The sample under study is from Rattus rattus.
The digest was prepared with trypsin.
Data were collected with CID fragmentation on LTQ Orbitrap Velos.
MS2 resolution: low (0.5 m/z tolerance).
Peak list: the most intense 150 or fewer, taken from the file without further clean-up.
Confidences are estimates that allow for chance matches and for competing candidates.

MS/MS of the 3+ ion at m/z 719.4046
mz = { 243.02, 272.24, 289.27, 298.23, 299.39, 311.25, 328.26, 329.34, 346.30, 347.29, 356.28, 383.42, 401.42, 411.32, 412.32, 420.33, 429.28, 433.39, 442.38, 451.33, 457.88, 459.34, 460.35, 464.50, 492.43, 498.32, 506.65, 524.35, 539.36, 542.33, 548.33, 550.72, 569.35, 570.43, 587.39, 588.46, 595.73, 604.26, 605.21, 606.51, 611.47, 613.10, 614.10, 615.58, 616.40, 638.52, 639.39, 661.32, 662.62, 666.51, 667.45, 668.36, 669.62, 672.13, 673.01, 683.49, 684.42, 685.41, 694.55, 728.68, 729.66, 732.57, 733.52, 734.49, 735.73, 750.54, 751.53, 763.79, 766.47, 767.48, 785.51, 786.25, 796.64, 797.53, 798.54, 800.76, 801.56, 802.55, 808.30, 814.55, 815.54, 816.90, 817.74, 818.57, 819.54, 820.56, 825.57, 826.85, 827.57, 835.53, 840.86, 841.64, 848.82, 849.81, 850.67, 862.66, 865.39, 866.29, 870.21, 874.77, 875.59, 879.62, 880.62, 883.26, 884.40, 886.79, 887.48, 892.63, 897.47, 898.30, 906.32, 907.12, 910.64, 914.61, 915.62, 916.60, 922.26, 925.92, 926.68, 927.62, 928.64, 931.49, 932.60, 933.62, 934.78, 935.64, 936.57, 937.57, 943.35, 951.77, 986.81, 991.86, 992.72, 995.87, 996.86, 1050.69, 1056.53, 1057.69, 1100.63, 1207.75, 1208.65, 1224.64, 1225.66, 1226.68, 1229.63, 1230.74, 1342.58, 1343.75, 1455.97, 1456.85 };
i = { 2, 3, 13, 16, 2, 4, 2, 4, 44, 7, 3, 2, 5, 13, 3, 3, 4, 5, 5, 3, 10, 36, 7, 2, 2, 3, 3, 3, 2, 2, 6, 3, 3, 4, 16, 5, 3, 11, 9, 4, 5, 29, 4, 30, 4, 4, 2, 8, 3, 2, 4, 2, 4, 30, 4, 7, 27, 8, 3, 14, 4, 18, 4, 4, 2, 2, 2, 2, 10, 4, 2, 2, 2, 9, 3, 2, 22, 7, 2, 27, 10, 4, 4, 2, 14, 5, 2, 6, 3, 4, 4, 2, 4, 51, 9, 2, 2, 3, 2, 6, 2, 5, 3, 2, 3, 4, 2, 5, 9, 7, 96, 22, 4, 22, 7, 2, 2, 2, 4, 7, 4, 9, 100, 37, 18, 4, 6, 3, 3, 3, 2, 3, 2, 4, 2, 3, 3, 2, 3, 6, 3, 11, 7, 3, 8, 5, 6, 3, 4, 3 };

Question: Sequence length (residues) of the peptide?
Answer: Length: 17 residues.

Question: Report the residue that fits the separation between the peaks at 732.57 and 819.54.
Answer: The gap equals 86.97 and corresponds to serine (S), which has a residue mass of 87.03.

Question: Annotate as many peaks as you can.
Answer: 289.27 y2 | 346.30 y3 | 459.34 y4 | 587.39 y5 | 814.55 y7 | 927.62 y8 | 1224.64 y11 | 613.10 y11^2+ | 433.39 b1 | 548.33 b2 | 661.32 b3 | 732.57 b4 | 819.54 b5 | 932.60 b6 | 1100.63 b8 | 1229.63 b9 | 615.58 b9^2+ | 672.13 b10^2+ | 1455.97 b11 | 728.68 b11^2+ | 849.81 b13^2+ | 906.32 b14^2+ | 272.24 y2-17 | 328.26 y3-18 | 569.35 y5-18 | 684.42 y6-17 | 797.53 y7-17 | 801.56 b5-18 | 914.61 b6-18 | 460.35 y4 isotope | 588.46 y5 isotope | 685.41 y6-17 isotope | 733.52 b4 isotope | 798.54 y7-17 isotope | 815.54 y7 isotope | 820.56 b5 isotope | 928.64 y8 isotope | 933.62 b6 isotope | 1225.66 y11 isotope | 1230.74 b9 isotope | 1456.85 b11 isotope

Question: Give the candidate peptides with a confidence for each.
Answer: (+304.21)-QDLASLPAELINQIGNR, 0.99

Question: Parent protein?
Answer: Nucleus accumbens-associated protein 1 (Nacc1, O35260, Rattus norvegicus), residues 324 to 340.